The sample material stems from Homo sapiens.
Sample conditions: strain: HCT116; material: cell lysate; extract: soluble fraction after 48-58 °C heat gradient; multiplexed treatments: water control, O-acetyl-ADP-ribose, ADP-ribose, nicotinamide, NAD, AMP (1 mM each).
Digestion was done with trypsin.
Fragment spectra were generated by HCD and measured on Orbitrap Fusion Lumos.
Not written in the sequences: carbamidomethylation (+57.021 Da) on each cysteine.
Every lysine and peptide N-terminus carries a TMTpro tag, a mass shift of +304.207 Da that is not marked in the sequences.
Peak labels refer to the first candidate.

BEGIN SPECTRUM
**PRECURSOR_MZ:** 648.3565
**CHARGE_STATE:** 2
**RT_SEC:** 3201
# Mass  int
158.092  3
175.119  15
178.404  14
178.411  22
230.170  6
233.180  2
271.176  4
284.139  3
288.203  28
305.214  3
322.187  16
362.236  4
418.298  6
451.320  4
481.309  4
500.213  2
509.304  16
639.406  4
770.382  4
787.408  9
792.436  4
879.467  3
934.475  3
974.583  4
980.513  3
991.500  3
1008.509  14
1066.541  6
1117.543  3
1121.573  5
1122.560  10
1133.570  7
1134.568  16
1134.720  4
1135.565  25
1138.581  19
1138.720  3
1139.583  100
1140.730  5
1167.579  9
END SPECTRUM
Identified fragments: {"y1-NH3+": 158.09, "y1+": 175.12, "y2-NH3+": 271.18, "y2+": 288.20, "intact tag": 305.21, "b1+": 362.24, "a2+": 481.31, "int(PWSE)": 500.21, "b2+": 509.30, "y6-NH3+": 770.38, "y6+": 787.41, "b4+": 792.44, "b5+": 879.47, "y7+": 934.48, "a6+": 980.51, "b6+": 1008.51}
Proposed peptides:
- GFPWSEIR: confident, 99%
Molecular formula: C55[13C]7H91N13[15N]2O15
Calculated mass: 1294.6995 Da
Precursor mass error: -0.8 ppm
Explained intensity: 28%
Bonds covered: 6 of 7
Termini: one end was not made by the enzyme